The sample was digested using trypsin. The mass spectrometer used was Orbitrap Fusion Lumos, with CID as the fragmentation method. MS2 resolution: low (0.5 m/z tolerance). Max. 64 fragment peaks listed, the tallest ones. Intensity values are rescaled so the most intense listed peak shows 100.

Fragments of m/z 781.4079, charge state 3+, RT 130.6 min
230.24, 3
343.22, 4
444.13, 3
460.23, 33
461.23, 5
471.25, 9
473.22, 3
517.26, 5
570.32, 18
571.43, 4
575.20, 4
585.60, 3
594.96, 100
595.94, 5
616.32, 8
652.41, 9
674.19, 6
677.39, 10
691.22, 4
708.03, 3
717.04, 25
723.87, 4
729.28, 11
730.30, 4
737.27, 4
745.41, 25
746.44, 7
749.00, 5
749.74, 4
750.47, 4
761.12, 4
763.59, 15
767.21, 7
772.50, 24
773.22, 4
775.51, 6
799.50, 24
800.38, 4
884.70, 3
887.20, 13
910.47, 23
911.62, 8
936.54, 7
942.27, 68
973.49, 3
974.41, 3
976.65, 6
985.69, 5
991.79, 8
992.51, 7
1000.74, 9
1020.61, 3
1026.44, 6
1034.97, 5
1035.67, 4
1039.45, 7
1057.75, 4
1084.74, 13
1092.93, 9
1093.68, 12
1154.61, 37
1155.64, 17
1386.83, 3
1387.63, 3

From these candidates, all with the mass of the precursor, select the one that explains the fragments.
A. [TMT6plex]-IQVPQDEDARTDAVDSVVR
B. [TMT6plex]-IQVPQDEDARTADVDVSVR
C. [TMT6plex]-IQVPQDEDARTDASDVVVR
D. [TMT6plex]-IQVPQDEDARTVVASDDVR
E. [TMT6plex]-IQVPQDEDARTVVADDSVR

Candidate A, [TMT6plex]-IQVPQDEDARTDAVDSVVR. A count of matched b and y ions gives 24 for A, 22 for B, 19 for C, 16 for D and 17 for E.

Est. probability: 0.99
Identified fragments: b1 343.22 | y4 460.23 | y4 isotope 461.23 | b2 471.25 | b3 570.32 | b3 isotope 571.43 | y5 575.20 | y11 2+ 594.96 | y12 2+ 652.41 | y6 674.19 | y13 2+ 717.04 | y7 745.41 | y7 isotope 746.44 | b12 2+ 799.50 | y16 2+ 887.20 | b6 910.47 | b6 isotope 911.62 | y17 2+ 936.54 | b15 2+ 942.27 | b16 2+ 985.69 | y18 2+ 1000.74 | b17 2+ 1034.97 | b7 1039.45 | b18 2+ 1084.74 | b8 1154.61 | b8 isotope 1155.64